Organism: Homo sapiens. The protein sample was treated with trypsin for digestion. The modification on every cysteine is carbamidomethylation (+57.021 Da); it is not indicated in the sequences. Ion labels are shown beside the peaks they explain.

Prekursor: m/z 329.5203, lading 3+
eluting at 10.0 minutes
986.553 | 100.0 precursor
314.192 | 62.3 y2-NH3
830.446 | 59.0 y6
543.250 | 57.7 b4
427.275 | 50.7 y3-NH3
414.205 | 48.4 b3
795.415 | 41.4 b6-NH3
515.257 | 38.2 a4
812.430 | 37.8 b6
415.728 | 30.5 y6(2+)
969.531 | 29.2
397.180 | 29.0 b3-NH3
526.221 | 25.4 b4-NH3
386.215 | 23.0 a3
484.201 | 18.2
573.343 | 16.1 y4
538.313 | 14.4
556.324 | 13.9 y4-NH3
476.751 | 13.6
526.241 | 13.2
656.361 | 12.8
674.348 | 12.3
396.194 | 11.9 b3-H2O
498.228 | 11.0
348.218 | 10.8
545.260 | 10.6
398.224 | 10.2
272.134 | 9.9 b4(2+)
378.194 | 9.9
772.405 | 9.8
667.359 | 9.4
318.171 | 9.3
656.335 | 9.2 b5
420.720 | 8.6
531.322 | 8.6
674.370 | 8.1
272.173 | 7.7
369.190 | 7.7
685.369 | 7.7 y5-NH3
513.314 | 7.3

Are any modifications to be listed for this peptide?
None to report.

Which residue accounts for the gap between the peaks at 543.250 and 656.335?
Delta = 113.085; match: leucine or isoleucine (L/I) (residue mass 113.084).

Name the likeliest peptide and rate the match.
RQEELRR
Match confidence: confident, 98%
Not ruled out: none close

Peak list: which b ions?
b3, b4, b5 and b6.

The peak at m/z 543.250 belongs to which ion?
m/z 543.250: b4, the first 4 residues (RQEE), charge 1+.

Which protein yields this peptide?
Paraspeckle component 1 (PSPC1, Q8WXF1), residues 327 to 333; number of other genes with the same peptide: 3.